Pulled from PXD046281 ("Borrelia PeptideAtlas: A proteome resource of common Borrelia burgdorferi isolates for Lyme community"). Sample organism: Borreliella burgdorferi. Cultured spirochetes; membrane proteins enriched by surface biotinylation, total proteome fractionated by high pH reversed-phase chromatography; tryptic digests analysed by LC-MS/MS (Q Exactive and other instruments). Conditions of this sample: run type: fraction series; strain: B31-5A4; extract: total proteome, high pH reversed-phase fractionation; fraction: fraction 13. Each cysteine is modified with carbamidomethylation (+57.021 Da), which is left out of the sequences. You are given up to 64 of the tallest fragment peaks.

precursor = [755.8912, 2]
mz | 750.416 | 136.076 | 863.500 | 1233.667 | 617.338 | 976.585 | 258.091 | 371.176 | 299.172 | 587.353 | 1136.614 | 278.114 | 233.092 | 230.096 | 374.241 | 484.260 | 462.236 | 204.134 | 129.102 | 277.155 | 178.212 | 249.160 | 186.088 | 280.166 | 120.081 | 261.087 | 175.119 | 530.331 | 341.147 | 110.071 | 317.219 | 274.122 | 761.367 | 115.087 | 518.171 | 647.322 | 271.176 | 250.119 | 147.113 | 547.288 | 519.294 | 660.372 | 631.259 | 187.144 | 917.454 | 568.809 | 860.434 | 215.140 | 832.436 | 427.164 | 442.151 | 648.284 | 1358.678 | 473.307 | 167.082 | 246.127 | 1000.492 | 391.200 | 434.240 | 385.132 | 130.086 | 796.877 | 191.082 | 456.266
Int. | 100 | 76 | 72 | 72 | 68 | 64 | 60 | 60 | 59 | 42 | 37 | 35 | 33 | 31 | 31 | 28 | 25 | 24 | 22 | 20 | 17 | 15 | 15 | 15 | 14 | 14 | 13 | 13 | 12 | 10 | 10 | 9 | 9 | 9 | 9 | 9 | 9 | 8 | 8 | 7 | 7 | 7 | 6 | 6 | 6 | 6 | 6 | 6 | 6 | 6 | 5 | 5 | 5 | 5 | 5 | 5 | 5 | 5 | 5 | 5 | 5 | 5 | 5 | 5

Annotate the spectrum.
y(1)-H2O 129.10
y(1)-NH3 130.09
imm Y 136.08
y(1) 147.11
y(2) 204.13
int(PC-CO) 230.10
int(CL-CO) 246.13
int(IY-CO) 249.16
a(2) 250.12
int(PC) 258.09
b(2)-NH3 261.09
int(CL) 274.12
int(IY) 277.16
b(2) 278.11
y(3) 317.22
int(PCL) 371.18
y(4) 374.24
int(IYGG) 391.20
y(5) 473.31
int(PCLI) 484.26
b(4)-NH3 518.17
y(6) 530.33
y(11)^2 568.81
y(7) 587.35
y(12)^2 617.34
b(5)-NH3 631.26
int(PCLIY) 647.32
b(5) 648.28
y(8) 750.42
b(6) 761.37
y(9) 863.50
y(10) 976.59
y(11) 1136.61
y(12) 1233.67

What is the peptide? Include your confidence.
YNPCLIYGGVGLGK, almost certain, 99%

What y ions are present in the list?
y1, y2, y3, y4, y5, y6, y7, y8, y9, y10, y11 and y12.

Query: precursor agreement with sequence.
Using the theoretical m/z of 755.8898, one obtains an error of +1.9 ppm.

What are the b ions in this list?
b2, b5 and b6.